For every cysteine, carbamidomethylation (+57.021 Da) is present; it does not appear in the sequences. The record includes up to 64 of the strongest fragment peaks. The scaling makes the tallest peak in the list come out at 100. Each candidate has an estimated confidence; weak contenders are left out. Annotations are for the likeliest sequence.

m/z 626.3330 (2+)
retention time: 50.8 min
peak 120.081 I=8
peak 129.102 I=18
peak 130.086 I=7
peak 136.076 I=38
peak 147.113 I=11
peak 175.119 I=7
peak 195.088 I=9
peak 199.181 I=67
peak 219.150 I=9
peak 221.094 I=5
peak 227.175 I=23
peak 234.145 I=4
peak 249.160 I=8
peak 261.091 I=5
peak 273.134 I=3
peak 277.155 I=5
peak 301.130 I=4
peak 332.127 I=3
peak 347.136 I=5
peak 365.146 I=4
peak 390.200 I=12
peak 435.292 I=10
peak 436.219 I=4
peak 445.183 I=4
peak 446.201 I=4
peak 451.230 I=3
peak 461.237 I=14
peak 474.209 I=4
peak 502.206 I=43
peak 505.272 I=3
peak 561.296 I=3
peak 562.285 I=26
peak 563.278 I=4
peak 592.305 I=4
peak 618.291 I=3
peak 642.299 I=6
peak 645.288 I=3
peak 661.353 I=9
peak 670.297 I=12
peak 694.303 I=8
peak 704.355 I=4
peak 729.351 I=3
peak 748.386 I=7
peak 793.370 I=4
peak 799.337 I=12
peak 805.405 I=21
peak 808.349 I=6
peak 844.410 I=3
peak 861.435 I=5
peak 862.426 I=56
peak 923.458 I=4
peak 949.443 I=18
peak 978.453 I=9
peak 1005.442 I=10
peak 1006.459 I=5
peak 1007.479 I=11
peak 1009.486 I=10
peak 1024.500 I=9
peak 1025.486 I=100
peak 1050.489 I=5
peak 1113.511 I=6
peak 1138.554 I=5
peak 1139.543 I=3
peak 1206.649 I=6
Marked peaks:
* 147.113 = y1 +K
* 390.200 = y4 +GN[Deamidated]A
* 461.237 = y5 +A
* 562.285 = y6 +T
* 661.353 = y7 +V
* 748.386 = y8 +S
* 805.405 = y9 +G
* 862.426 = y10 +G
* 1025.486 = y11 +Y
* 227.175 = b2 +II
* 129.102 = y1-H2O
* 130.086 = y1-NH3
* 273.134 = y6-NH3^2+
* 844.410 = y10-H2O
* 1007.479 = y11-H2O
* 199.181 = a2
* 221.094 = internal-YG
* 249.160 = internal-IY-CO
* 277.155 = internal-IY
* 365.146 = internal-YGGS
* 136.076 = Imm-Y
Top candidate: IIYGGSVTAGN[Deamidated]AK 90%
Mass error: +0.6 ppm
Share of listed intensity explained: 60%
Bonds covered: 9 of 12
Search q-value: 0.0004
Protein: Triosephosphate isomerase (g.35302, A0A1B6FCS1)
Residues: 205-217
Measured neutral mass: 1250.651 Da
Order not fixed by the main ion series: G10-A12

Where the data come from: Conditions of this sample: organism: Cuerna striata; material: spermatostyles (pooled from several males); extract: SDS-PAGE gel slice, in-gel tryptic digest; fraction: gel slice 4. Digest: trypsin. The data come from Orbitrap Fusion Lumos.